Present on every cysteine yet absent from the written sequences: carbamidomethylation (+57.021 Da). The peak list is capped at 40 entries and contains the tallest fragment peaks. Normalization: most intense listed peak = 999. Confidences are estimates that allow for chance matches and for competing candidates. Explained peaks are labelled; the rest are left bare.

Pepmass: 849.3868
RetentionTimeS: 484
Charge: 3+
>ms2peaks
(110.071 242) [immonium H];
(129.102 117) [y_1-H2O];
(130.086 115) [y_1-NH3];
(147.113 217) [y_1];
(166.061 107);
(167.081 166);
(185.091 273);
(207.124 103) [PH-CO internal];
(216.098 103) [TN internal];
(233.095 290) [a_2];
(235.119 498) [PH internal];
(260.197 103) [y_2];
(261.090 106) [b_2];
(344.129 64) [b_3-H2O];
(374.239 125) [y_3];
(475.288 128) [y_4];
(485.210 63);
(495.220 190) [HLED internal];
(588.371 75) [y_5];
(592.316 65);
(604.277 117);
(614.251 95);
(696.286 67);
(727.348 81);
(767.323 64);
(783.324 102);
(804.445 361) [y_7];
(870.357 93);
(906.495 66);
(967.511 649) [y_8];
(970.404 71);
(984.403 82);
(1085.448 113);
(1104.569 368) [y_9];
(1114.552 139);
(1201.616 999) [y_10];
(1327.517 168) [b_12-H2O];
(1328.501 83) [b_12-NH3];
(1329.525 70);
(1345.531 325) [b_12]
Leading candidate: EMTNSSSNHLEDPHYSELTNLK
Confidence in the match: 90%
Modifications: none; Formula: C106H164N30O41S; Calculated monoisotopic mass: 2545.1391 Da; Precursor error: -0.2 ppm; Explained intensity: 75%; Residues the ladder does not order: E1-M2, T3-D12, S16-E17

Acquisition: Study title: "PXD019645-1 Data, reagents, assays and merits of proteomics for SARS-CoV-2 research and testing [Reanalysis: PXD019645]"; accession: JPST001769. For digestion, trypsin was used. The mass spectrometer used for acquisition was Orbitrap Fusion Lumos.